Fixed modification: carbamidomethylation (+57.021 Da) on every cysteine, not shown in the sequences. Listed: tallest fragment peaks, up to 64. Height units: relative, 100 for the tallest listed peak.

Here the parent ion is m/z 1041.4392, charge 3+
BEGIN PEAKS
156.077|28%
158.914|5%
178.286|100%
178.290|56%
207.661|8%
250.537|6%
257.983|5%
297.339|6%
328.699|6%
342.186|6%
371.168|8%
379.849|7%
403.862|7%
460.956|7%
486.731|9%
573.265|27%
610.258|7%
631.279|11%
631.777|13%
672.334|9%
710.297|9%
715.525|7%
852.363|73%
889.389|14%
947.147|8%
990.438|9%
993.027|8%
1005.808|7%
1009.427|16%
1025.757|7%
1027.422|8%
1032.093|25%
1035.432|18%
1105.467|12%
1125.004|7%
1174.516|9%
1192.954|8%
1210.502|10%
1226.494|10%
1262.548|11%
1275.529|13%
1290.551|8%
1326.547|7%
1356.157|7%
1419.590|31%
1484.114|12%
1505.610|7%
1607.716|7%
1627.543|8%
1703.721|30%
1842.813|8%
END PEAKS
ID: MAEENKWTDNAEPTEDSSDYHVTTSQH, very high, 99%
PTMs: none | Theoretical neutral mass: 3121.2843 Da | Precursor error: +3.7 ppm | Matched intensity: 53% | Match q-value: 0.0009 | Organism: Escherichia coli | Precursor neutral mass: 3121.296 Da | Order taken from the database: M1-K6, P13-T14, E15-D16, S18-D19, Y20-H21, S25-Q26
Peak labels:
BEGIN PEAKS
156.077|28% "y1"
158.914|5% "?"
178.286|100% "?"
178.290|56% "?"
207.661|8% "?"
250.537|6% "?"
257.983|5% "?"
297.339|6% "?"
328.699|6% "?"
342.186|6% "?"
371.168|8% "y3"
379.849|7% "?"
403.862|7% "?"
460.956|7% "?"
486.731|9% "y8(2+)"
573.265|27% "y5"
610.258|7% "b10(2+)"
631.279|11% "y11(2+)"
631.777|13% "y11(2+) iso1"
672.334|9% "y6"
710.297|9% "b12(2+)"
715.525|7% "?"
852.363|73% "y15(2+)"
889.389|14% "b7"
947.147|8% "?"
990.438|9% "b8"
993.027|8% "?"
1005.808|7% "?"
1009.427|16% "y18(2+)"
1025.757|7% "?"
1027.422|8% "?"
1032.093|25% "?"
1035.432|18% "parent-H2O(3+)"
1105.467|12% "b9"
1125.004|7% "?"
1174.516|9% "y10"
1192.954|8% "?"
1210.502|10% "y21(2+)"
1226.494|10% "?"
1262.548|11% "a11"
1275.529|13% "b22(2+)"
1290.551|8% "b11"
1326.547|7% "?"
1356.157|7% "?"
1419.590|31% "b12"
1484.114|12% "b26(2+)"
1505.610|7% "y13"
1607.716|7% "?"
1627.543|8% "?"
1703.721|30% "y15"
1842.813|8% "?"
END PEAKS

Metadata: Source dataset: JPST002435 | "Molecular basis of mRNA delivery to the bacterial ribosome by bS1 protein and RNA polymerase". Organism of origin: Escherichia coli. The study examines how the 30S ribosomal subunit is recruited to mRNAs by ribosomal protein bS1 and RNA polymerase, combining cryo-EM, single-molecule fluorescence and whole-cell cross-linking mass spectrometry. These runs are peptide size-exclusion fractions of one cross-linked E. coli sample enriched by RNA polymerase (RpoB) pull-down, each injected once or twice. Recorded for this sample: fraction: peptide SEC fraction 8. Protease used: trypsin. The fragmentation method was HCD, and the measurements were made on Orbitrap Fusion Lumos.